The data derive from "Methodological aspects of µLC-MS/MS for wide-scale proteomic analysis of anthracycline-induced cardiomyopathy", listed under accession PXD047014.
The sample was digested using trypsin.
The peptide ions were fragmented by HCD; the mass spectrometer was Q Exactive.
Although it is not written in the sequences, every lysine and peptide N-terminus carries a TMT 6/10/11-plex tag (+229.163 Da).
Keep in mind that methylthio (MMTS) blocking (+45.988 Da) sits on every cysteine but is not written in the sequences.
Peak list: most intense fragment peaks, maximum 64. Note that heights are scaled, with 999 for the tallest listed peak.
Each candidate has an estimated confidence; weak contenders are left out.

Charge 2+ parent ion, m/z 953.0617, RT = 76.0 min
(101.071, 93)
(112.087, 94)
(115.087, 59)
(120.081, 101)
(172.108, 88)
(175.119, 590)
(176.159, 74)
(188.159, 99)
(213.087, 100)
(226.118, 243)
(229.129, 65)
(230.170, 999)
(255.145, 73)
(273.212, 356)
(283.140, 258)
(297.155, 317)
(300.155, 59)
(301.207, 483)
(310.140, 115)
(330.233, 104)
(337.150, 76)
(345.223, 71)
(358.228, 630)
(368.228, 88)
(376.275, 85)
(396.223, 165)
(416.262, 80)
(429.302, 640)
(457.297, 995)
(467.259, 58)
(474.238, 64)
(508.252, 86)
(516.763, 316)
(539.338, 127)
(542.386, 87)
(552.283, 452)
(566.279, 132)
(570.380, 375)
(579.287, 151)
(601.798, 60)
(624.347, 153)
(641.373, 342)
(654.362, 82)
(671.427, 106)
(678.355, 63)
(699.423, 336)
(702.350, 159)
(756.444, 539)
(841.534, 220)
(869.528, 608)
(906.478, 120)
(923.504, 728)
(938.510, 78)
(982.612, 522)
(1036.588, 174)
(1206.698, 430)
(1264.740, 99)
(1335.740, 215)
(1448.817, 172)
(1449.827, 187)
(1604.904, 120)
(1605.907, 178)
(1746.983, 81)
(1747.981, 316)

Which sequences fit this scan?
AGVLEGLLPGQPQAVAR
Probability: 0.99

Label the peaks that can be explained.
230.170 -> intact tag | 457.297 -> b3 | 923.504 -> y9 | 429.302 -> a3 | 358.228 -> b2 | 869.528 -> b7 | 175.119 -> y1 | 756.444 -> b6 | 982.612 -> b8 | 301.207 -> b1 | 1206.698 -> y12 | 570.380 -> b4 | 273.212 -> a1 | 641.373 -> y6 | 699.423 -> b5 | 297.155 -> internal PQA | 283.140 -> internal PGQ | 226.118 -> internal QP | 841.534 -> a7 | 1335.740 -> y13 | 1449.827 -> y14 iso1 | 1605.907 -> y16 iso1 | 1036.588 -> y10 | 1448.817 -> y14 | 396.223 -> internal LPGQ | 624.347 -> y6-NH3 | 579.287 -> internal PGQPQA | 906.478 -> y9-NH3 | 1604.904 -> y16 | 671.427 -> a5 | 330.233 -> a2 | 1264.740 -> b11 | 112.087 -> immonium R-NH3 | 101.071 -> immonium Q | 542.386 -> a4 | 508.252 -> internal PGQPQ | 416.262 -> y4 | 345.223 -> y3 | 229.129 -> y2-NH3 | 300.155 -> internal LEG | 467.259 -> internal PQAVA